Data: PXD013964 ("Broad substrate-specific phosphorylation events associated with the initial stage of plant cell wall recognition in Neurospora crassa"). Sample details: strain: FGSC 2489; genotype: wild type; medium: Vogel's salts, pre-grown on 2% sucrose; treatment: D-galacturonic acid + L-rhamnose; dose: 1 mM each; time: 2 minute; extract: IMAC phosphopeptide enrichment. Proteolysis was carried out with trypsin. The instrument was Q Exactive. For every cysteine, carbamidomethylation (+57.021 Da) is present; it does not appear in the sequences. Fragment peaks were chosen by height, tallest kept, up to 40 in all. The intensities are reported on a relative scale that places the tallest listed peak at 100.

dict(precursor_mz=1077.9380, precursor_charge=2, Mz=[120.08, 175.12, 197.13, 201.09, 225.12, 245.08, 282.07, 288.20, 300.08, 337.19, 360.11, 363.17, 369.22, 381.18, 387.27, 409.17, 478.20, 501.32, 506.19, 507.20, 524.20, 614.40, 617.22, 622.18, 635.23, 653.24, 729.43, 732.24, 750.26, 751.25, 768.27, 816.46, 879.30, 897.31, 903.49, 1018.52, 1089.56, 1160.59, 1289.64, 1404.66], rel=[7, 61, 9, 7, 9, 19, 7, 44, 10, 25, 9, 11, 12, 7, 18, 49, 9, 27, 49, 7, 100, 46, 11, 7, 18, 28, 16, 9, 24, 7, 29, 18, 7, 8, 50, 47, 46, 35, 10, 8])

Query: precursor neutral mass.
Evaluating 2 × (m/z − 1.00728) gives 2153.861 Da.

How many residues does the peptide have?
It has 19 residues.

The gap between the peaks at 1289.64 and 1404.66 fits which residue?
The distance between the peaks is 115.02, which fits the residue mass of aspartate (D), 115.03.

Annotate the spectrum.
[(175.12, "y1"), (288.20, "y2"), (387.27, "y3"), (614.40, "y5"), (729.43, "y6"), (816.46, "y7"), (903.49, "y8"), (1018.52, "y9"), (1089.56, "y10"), (1160.59, "y11"), (1289.64, "y12"), (1404.66, "y13"), (225.12, "b2"), (622.18, "b5"), (409.17, "b4-H3PO4"), (524.20, "b5-H3PO4"), (653.24, "b6-H3PO4"), (768.27, "b7-H3PO4"), (897.31, "b8-H3PO4"), (197.13, "a2"), (201.09, "int. EA"), (245.08, "int. DE"), (360.11, "int. DDE")]

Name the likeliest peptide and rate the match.
(pyro)-QLS(ph)DDEDEAADSSDLNVLR
Chance of being right: 99%

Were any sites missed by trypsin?
No missed sites.